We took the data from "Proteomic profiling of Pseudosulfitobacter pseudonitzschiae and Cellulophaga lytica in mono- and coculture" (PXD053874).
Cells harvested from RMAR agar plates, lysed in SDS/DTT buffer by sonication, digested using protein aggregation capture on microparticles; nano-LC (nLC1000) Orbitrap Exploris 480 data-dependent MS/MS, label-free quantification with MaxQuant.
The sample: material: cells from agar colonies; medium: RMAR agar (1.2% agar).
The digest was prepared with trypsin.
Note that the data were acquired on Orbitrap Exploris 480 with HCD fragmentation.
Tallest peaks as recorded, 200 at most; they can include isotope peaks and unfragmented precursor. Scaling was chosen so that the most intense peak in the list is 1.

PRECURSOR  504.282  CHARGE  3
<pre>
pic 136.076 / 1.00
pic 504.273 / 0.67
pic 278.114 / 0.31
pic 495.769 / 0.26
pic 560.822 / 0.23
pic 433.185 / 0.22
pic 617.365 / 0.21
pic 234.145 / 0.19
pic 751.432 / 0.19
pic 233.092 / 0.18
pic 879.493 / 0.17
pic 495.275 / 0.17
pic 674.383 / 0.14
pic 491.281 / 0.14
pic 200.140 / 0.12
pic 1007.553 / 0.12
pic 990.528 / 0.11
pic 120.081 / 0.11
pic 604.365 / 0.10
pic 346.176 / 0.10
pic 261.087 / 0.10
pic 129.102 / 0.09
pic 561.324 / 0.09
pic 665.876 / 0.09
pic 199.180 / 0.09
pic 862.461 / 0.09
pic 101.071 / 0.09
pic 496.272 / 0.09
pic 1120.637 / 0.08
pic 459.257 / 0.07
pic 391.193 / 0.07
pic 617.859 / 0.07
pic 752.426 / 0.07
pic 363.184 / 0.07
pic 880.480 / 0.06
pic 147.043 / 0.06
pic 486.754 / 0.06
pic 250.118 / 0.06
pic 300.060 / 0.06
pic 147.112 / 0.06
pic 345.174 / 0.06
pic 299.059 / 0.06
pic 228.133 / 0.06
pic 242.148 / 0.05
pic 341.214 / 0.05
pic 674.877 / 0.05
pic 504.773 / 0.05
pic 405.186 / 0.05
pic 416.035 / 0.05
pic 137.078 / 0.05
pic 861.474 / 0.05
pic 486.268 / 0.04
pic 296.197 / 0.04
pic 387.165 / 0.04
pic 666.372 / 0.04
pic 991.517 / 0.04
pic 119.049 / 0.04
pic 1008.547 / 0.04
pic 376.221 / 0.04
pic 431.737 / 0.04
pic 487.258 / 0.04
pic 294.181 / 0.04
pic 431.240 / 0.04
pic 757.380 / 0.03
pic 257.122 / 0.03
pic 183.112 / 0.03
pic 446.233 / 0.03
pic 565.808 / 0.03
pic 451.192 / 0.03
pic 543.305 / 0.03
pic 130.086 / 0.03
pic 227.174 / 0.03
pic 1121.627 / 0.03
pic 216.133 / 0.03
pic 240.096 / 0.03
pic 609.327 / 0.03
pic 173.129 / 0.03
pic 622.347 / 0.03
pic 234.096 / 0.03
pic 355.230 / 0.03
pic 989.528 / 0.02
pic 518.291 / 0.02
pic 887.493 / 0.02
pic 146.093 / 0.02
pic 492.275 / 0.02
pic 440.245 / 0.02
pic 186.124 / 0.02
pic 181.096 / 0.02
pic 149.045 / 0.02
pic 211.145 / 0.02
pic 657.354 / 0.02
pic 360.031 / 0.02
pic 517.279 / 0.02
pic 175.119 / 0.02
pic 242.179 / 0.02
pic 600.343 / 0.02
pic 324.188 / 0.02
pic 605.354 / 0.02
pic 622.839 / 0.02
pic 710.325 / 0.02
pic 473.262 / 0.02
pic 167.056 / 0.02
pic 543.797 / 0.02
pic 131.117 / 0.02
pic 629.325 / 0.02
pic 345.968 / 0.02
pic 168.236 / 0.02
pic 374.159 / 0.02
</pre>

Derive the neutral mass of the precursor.
1509.824 Da [(m/z − 1.00728) × 3].

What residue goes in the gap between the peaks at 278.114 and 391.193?
They sit 113.079 apart, and that matches leucine or isoleucine (L/I) (residue mass 113.084).

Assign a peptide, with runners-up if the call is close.
YNLLQQFLKESK
Match confidence: near certain, 99%

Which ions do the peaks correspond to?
[(147.112, "y_1"), (234.145, "y_2"), (363.184, "y_3"), (491.281, "y_4"), (604.365, "y_5"), (751.432, "y_6"), (376.221, "y_6^2+"), (879.493, "y_7"), (440.245, "y_7^2+"), (1007.553, "y_8"), (1120.637, "y_9"), (560.822, "y_9^2+"), (617.365, "y_10^2+"), (674.383, "y_11^2+"), (278.114, "b_2"), (391.193, "b_3"), (129.102, "y_1-H2O"), (130.086, "y_1-NH3"), (216.133, "y_2-H2O"), (345.174, "y_3-H2O"), (861.474, "y_7-H2O"), (862.461, "y_7-NH3"), (431.240, "y_7-H2O^2+"), (431.737, "y_7-NH3^2+"), (989.528, "y_8-H2O"), (990.528, "y_8-NH3"), (495.275, "y_8-H2O^2+"), (495.769, "y_8-NH3^2+"), (665.876, "y_11-NH3^2+"), (261.087, "b_2-NH3"), (486.268, "b_4-H2O"), (250.118, "a_2"), (199.180, "internal LL-CO"), (200.140, "internal NL-CO"), (227.174, "internal LL"), (228.133, "internal NL"), (242.148, "internal LQ"), (257.122, "internal QQ"), (517.279, "internal LQQF"), (101.071, "immonium Q"), (120.081, "immonium F"), (136.076, "immonium Y"), (137.078, "immonium Y isotope"), (496.272, "y_8-NH3^2+ isotope"), (561.324, "y_9^2+ isotope"), (666.372, "y_11-NH3^2+ isotope")]

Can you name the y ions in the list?
y1, y2, y3, y4, y5, y6, y7, y8, y9, y10 and y11.